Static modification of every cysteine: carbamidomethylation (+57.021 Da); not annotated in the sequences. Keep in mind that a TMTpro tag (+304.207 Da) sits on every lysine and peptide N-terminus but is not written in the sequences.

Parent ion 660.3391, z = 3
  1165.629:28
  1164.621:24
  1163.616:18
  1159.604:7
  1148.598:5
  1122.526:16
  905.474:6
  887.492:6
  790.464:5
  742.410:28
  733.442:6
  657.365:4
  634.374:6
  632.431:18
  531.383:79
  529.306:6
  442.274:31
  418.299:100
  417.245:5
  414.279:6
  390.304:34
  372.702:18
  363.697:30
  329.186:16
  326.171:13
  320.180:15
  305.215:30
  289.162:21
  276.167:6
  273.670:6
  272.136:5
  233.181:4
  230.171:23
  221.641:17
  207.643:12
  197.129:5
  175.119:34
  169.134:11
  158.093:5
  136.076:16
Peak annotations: y(1) (175.119), b(1) (442.274), cleaved tag (305.215), b(4)-H2O 2+ (363.697), y(6) (742.410), b(4) 2+ (372.702), b(1) 2+ (221.641), b(3) 2+ (329.186), y(9) (1122.526), imm(Y) (136.076), b(3)-H2O 2+ (320.180), int PVE (326.171), a(1) (414.279), y(7) (905.474), b(2) (529.306), y(1)-NH3 (158.093), y(3) (417.245), b(3) (657.365)
Leading candidate: HSQSLGCYPVELER (99%)
Precursor error: +2.6 ppm | Share of listed intensity explained: 41% | Order not shown by the fragments: G6-C7, P9-E11, L12-E13

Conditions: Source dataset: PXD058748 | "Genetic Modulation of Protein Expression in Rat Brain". The biological source of the sample is Rattus norvegicus. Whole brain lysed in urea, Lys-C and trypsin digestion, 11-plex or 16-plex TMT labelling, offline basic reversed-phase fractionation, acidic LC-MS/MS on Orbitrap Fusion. Experimental condition: material: whole brain. The sample was digested using trypsin. Which instrument and fragmentation? Orbitrap Fusion and HCD.